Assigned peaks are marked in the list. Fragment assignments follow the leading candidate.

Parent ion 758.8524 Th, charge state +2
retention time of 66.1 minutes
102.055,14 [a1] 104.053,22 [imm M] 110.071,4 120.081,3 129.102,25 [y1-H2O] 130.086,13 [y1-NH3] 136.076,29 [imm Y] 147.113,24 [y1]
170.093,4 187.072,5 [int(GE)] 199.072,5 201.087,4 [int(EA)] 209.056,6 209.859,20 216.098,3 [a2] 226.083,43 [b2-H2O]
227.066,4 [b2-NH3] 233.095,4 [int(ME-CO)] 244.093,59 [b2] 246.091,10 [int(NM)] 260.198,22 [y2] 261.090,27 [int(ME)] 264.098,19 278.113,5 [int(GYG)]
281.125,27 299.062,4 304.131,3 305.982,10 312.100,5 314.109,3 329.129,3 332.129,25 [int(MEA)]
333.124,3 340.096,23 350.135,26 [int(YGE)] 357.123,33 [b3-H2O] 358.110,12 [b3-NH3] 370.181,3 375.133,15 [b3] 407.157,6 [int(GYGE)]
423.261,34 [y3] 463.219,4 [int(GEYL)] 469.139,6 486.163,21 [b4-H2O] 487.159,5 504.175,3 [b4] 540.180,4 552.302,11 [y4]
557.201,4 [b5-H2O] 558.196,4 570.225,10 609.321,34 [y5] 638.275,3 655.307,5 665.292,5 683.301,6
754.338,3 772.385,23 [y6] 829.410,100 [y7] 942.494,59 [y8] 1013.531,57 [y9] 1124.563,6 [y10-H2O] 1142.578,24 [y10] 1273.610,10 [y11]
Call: ENMEALGYGEYLK [0.99]
Mods: none; Molecular formula: C67H101N15O23S; Calculated mass: 1515.6915 Da; Bond coverage: 11 of 12; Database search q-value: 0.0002; Source protein: Multifunctional fusion protein (msrAB, Q185V3); Position in protein: 304-316; Protein's organism: Clostridioides difficile; Observed mass: 1515.690 Da

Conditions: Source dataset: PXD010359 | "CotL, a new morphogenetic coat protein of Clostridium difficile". Sample origin: Clostridioides difficile 630. The sample: strain: 630; material: spores; extract: total spore proteins, urea 8 M. Digested with trypsin. The instrument in this experiment was Q Exactive HF; ions were fragmented by HCD.